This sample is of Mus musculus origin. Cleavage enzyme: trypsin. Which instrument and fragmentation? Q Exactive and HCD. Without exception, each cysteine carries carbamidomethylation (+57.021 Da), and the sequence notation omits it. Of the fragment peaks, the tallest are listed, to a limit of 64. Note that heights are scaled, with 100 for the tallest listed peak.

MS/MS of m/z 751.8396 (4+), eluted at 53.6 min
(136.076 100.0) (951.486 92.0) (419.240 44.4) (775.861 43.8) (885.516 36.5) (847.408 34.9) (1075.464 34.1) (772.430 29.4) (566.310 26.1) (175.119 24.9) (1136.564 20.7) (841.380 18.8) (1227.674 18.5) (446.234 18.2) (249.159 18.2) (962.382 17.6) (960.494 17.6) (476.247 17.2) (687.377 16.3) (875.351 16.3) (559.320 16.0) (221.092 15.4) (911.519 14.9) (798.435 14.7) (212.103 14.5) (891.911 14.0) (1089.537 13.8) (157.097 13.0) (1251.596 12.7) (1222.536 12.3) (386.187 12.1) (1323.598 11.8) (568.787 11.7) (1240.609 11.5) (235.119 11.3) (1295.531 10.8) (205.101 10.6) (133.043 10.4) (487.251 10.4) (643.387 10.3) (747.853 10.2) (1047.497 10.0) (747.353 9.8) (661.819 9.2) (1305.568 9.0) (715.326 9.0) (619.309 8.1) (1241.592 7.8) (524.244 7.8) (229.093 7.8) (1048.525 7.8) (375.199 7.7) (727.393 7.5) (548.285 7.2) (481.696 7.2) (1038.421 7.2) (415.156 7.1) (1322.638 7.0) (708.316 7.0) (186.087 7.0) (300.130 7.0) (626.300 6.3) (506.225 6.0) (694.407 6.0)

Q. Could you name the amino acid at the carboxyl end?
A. That is arginine (R).

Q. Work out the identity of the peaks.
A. 175.119 is y1, 419.240 is y3, 566.310 is y4, 694.407 is y5, 951.486 is y7, 476.247 is y7^2, 1136.564 is y9, 568.787 is y9^2, 1251.596 is y10, 626.300 is y10^2, 1322.638 is y11, 661.819 is y11^2, 747.353 is y13^2, 775.861 is y14^2, 841.380 is y15^2, 891.911 is y16^2, 221.092 is b2, 962.382 is b8, 481.696 is b8^2, 1075.464 is b9, 1222.536 is b10, 1323.598 is b11, 1305.568 is b11-H2O, 186.087 is int(NA), 229.093 is int(GGN), 235.119 is int(PH), 300.130 is int(GGNA), 386.187 is int(PCK), 548.285 is int(PHEAL), 133.043 is imm. C(cam), 136.076 is imm. Y, 747.853 is y13^2 M+1

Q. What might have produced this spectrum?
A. YGFCPHEALFTMGGNADGQPCKFPFR (0.99)